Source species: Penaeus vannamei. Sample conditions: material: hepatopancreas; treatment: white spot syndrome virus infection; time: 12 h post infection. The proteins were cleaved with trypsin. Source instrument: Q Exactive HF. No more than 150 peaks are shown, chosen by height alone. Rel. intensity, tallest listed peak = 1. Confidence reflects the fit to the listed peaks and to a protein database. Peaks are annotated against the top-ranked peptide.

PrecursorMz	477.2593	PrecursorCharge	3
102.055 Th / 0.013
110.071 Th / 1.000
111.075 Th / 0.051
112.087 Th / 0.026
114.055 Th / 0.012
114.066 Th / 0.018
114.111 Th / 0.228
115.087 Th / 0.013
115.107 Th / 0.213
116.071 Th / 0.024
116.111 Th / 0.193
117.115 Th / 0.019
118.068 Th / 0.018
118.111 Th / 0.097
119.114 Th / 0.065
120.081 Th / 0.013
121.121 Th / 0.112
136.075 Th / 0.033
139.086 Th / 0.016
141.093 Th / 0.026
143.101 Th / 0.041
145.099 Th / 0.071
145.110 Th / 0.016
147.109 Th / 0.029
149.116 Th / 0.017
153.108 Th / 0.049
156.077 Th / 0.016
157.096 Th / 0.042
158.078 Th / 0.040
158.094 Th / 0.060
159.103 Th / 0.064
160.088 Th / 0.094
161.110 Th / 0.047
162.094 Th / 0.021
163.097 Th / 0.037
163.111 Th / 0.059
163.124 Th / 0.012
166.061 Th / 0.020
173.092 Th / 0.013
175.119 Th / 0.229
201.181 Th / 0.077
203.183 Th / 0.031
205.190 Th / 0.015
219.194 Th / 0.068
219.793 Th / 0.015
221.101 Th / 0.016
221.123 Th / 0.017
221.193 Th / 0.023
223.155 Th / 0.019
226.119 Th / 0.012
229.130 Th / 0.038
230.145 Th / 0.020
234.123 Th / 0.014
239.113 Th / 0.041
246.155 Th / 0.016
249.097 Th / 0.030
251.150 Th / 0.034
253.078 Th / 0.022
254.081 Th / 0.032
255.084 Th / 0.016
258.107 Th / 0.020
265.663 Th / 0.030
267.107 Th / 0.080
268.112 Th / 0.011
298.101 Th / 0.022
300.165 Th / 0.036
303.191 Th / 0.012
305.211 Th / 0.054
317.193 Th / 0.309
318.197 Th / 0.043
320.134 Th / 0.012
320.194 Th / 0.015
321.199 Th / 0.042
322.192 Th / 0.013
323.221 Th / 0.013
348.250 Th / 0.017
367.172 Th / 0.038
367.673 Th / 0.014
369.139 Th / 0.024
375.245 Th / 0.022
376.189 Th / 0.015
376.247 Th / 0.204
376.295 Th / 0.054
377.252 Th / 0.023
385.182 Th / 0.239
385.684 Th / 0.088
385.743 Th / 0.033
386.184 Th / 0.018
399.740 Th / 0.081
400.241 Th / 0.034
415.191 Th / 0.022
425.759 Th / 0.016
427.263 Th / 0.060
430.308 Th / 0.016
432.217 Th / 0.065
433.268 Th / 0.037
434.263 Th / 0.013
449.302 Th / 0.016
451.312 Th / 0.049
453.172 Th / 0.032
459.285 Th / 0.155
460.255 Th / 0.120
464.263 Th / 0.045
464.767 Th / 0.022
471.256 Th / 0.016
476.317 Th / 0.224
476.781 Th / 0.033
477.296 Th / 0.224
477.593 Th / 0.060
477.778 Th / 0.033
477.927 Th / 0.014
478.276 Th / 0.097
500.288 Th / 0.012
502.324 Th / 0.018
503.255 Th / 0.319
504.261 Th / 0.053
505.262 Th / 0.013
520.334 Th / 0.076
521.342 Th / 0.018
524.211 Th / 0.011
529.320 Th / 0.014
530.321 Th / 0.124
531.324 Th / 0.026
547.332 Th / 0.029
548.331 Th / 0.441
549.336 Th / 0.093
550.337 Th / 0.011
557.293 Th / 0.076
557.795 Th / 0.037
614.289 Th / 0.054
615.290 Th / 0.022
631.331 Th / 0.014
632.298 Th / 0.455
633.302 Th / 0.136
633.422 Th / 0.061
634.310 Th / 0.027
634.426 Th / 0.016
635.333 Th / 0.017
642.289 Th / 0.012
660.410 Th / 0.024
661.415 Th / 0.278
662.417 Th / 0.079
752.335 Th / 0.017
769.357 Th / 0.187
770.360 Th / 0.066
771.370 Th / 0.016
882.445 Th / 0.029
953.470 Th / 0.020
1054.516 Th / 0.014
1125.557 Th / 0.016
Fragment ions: y1 at 175.119, y2 at 246.155, y3 at 317.193, y3++ at 159.103, y4 at 432.217, y5 at 503.255, y6 at 632.298, y7 at 769.357, y7++ at 385.182, y8 at 882.445, y9 at 953.470, y10 at 1054.516, b1 at 376.247, b3 at 548.331, b4 at 661.415, b5++ at 399.740, b6++ at 464.263, b8++ at 557.293, y1-NH3 at 158.094, y2-NH3 at 229.130, y3-NH3 at 300.165, y4-NH3 at 415.191, y6-H2O at 614.289, y7-NH3 at 752.335, b2-H2O at 459.285, b3-H2O at 530.321, a1 at 348.250, a2 at 449.302, a3 at 520.334, a4 at 633.422, precursor-H2O+++ at 471.256, int TA at 173.092, int LH-CO at 223.155, int HE-CO at 239.113, int HE-H2O at 249.097, int LH at 251.150, int ADA at 258.107, int HE at 267.107, int HEAD at 453.172, immonium E at 102.055, immonium H at 110.071, immonium R-NH3 at 112.087, intact tag at 305.211, reporter ion at 114.111, reporter ion at 115.107, reporter ion at 116.111, reporter ion at 117.115, reporter ion at 118.111, reporter ion at 119.114, reporter ion at 121.121, immonium H isotope at 111.075, int HE isotope at 268.112, y3 isotope at 318.197, b1 isotope at 377.252, y7++ isotope at 385.684, y7++ 2nd isotope at 386.184, b5++ isotope at 400.241, b6++ isotope at 464.767, y5 isotope at 504.261, y5 2nd isotope at 505.262, a3 isotope at 521.342, b3-H2O isotope at 531.324, b3 isotope at 549.336, b3 2nd isotope at 550.337, b8++ isotope at 557.795, y6-H2O isotope at 615.290, y6 isotope at 633.302, y6 2nd isotope at 634.310, a4 isotope at 634.426, b4 isotope at 662.417, y7 isotope at 770.360
Peptide: [iTRAQ8plex]-ATALHEADAAR
Assignment confidence: firm
Modifications: an iTRAQ 8-plex tag on the N-terminus
Molecular formula: C53[13C]7H100N19[15N]O20
Calculated mass: 1428.7628 Da
Error: -4.7 ppm
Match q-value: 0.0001
Protein's organism: Penaeus vannamei
Observed mass: 1428.756 Da
Stretches of unproven order: none